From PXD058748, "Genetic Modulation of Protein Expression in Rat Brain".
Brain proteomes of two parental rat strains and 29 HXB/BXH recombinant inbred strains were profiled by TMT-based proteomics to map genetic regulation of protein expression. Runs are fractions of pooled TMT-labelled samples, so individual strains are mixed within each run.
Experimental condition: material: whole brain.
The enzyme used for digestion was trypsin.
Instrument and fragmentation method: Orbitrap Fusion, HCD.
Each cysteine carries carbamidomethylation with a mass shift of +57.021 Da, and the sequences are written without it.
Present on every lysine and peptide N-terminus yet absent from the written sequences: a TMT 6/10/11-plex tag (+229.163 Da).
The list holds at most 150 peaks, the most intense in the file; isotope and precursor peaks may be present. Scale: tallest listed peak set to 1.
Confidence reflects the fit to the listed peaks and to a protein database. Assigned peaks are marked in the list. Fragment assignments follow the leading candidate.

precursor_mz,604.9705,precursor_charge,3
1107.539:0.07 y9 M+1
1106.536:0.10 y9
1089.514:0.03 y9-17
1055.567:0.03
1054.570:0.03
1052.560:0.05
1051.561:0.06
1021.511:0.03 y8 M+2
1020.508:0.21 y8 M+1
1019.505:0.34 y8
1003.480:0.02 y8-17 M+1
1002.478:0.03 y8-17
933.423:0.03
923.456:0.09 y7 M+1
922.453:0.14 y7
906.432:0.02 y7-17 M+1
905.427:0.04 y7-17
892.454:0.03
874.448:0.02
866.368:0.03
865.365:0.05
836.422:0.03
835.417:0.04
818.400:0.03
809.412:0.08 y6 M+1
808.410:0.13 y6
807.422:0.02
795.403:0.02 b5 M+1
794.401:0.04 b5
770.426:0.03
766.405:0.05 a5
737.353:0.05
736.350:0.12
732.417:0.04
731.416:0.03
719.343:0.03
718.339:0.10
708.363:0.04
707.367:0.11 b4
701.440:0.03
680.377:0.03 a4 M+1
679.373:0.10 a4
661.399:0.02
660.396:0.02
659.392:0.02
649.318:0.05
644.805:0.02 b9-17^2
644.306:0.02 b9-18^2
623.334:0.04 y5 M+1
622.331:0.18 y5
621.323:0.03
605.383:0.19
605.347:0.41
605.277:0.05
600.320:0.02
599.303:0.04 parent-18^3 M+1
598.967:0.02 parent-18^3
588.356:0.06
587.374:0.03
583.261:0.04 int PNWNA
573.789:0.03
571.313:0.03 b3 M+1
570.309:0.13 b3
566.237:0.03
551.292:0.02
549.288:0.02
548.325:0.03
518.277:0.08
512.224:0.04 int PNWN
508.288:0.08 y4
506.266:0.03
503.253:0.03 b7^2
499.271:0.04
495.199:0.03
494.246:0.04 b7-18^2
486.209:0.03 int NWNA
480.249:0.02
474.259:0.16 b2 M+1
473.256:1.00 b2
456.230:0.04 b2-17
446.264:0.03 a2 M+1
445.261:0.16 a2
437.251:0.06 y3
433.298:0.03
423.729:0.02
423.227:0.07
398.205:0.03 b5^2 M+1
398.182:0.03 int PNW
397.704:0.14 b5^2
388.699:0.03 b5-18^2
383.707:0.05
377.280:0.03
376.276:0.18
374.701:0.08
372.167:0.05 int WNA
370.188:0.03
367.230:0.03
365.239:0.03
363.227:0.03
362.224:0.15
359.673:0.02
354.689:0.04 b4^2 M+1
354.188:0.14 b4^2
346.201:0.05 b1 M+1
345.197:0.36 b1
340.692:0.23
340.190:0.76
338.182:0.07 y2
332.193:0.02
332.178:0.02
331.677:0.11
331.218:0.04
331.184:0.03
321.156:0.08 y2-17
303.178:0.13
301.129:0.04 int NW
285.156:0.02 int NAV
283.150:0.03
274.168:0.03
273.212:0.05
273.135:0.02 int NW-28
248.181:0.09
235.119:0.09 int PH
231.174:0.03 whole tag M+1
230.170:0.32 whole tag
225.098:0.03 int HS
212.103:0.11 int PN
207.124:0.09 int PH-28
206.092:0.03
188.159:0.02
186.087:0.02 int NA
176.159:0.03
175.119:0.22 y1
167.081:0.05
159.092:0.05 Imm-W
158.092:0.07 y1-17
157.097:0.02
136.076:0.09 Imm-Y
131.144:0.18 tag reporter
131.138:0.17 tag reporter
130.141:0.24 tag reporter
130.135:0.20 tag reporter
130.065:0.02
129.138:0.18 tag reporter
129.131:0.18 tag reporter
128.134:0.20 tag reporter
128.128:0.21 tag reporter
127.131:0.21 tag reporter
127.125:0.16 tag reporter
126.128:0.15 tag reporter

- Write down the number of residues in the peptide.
  The peptide has 13 residues.

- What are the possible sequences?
  DQPHSPNWNAVYR (confidence 99%)

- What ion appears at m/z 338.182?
  The peak at m/z 338.182 belongs to y2, i.e. the last 2 residues (YR), charge 1+.

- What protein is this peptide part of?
  Cadherin-4 (Cdh4, Q63149), residues 243 to 255.

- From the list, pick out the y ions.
  y1, y2, y3, y4, y5, y6, y7, y8 and y9.

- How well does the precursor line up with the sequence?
  That is an error of -0.5 ppm, since the calculated m/z is 604.9708.